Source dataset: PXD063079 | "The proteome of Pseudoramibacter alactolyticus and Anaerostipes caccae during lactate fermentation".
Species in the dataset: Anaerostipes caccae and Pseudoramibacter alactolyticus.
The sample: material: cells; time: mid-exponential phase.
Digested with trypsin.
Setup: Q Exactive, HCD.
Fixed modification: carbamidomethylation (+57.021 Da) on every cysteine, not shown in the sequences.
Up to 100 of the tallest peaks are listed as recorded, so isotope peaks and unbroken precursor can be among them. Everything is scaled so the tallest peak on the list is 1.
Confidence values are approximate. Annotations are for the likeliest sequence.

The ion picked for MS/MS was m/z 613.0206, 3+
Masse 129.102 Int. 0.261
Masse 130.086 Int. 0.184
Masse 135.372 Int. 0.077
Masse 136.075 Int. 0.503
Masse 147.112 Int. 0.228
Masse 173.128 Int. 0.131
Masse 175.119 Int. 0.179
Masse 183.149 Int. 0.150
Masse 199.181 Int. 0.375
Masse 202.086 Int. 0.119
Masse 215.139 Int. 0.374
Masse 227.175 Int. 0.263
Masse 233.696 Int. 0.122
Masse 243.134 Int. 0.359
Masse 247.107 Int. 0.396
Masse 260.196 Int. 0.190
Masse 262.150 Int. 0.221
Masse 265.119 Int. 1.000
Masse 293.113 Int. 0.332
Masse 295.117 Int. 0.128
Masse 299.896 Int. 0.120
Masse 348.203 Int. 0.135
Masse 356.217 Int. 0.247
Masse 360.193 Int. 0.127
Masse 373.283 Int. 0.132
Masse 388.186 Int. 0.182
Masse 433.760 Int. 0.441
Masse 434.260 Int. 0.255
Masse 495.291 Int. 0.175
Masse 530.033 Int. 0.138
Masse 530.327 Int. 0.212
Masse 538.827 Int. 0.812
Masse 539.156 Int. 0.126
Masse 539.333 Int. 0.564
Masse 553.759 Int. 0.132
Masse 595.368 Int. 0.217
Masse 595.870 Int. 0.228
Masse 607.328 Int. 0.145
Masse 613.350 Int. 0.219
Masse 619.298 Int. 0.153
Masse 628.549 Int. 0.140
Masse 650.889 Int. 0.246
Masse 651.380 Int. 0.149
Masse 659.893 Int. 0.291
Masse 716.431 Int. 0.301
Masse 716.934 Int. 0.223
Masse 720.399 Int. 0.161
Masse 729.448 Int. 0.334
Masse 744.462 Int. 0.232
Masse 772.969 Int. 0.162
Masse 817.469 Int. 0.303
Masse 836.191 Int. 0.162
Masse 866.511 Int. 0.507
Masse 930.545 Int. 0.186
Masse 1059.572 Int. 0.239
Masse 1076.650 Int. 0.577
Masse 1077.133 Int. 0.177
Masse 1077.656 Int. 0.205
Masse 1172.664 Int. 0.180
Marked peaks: 147.11 (y1), 260.20 (y2), 373.28 (y3), 729.45 (y7), 866.51 (y8), 433.76 (y8(2+)), 1076.65 (y10), 538.83 (y10(2+)), 595.37 (y11(2+)), 659.89 (y12(2+)), 716.43 (y13(2+)), 772.97 (y14(2+)), 293.11 (b2), 129.10 (y1-H2O), 130.09 (y1-NH3), 356.22 (y7-H2O(2+)), 650.89 (y12-H2O(2+)), 651.38 (y12-NH3(2+)), 388.19 (b3-H2O), 265.12 (a2), 199.18 (int LL-CO), 215.14 (int LE-CO), 227.18 (int LL), 243.13 (int LE), 348.20 (int PLH), 136.08 (Y immonium), 434.26 (y8(2+) 13C), 539.33 (y10(2+) 13C), 595.87 (y11(2+) 13C), 716.93 (y13(2+) 13C), 1077.66 (y10 13C)
Candidates:
- EYLLELPLHADVALIK	99%
Precursor error: +0.2 ppm
Explained intensity: 68%
Backbone bonds with an ion: 10 of 15
From protein: CoA transferase (ANACAC_03475, B0MIM0)
Taxon: Anaerostipes caccae
Measured neutral mass: 1836.040 Da